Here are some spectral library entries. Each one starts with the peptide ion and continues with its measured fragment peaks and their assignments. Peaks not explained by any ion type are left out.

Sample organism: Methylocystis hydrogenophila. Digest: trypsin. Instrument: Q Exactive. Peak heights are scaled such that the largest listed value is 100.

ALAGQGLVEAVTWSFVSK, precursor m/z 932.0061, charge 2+
157.1337 36 a2
185.1288 60 b2
186.0875 30 internal GQ
234.1451 34 y2
256.1654 24 b3
257.1242 40 internal AGQ
299.1721 18 internal QGL
313.1875 21 b4
333.2140 22 y3
480.2791 19 y4
567.3172 34 y5
753.3926 27 y6
854.4393 65 y7
953.5176 30 y8
1024.5441 52 y9
1153.5908 100 y10
1252.6602 100 y11
1365.7538 27 y12
1422.7661 72 y13
1607.8464 22 y15
ID confidence: 0.99

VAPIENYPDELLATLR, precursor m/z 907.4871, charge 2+
171.1129 4 b2
175.1189 5 y1
183.1492 30 internal PI-28
211.1440 17 internal PI
268.1654 7 b3
340.1865 19 internal PIE
389.2507 4 y3
411.2224 3 internal APIE
454.2296 13 internal PIEN
460.2883 6 y4
573.3710 4 y5
607.3052 3 b6-17
617.2925 15 internal PIENY
686.4556 4 y6
787.3954 5 b7
813.9248 6 y14-17^2+
815.4991 8 y7
822.4349 33 y14^2+
857.9510 4 y15^2+
930.5255 4 y8
1027.5779 100 y9
1190.6412 19 y10
1304.6842 27 y11
1415.7144 3 y12-18
1433.7280 28 y12
1546.8103 6 y13
1643.8673 5 y14
ID confidence: 0.99

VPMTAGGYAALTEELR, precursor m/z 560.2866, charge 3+
136.0757 28 imm(Y)
169.1335 4 a2
175.1190 15 y1
187.1440 4 internal LT-28
197.1287 6 b2
215.1391 4 internal LT
231.0976 4 internal TE
288.2029 21 y2
312.1375 5 internal PMT-18
324.1723 3 y5^2+
330.1485 6 internal PMT
371.7077 5 y6-18^2+
401.1835 4 internal PMTA
407.2266 4 y7-18^2+
417.2458 17 y3
515.2272 3 internal PMTAGG
546.2885 35 y4
614.2960 15 b7
647.3357 100 y5
742.4119 8 y6-18
760.4208 35 y6
777.3607 24 b8
813.4465 9 y7-18
831.4595 21 y7
848.3968 27 b9
902.4993 5 y8
919.4352 17 b10
ID confidence: 0.99

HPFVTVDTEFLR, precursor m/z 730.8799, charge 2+
110.0716 24 imm(H)
120.0810 6 imm(F)
175.1190 7 y1
201.1233 1 internal VT
217.1335 10 internal PF-28
235.1189 41 b2
245.1284 14 internal PF
271.1753 1 y2-17
344.1968 5 internal PFV
364.1767 22 b3-18
382.1866 2 b3
435.2722 4 y3
445.2446 1 internal PFVT
463.2457 1 b4-18
481.2556 1 b4
662.3499 7 y11^2+
665.3609 13 y5
721.8746 100 precursor-18^2+
778.3903 4 b7-18
780.3895 6 y6
879.4549 6 y7
980.5037 19 y8
1008.4749 2 b9-18
1079.5724 22 y9
1155.5505 2 b10-18
1226.6425 27 y10
1323.6940 15 y11
ID confidence: 0.99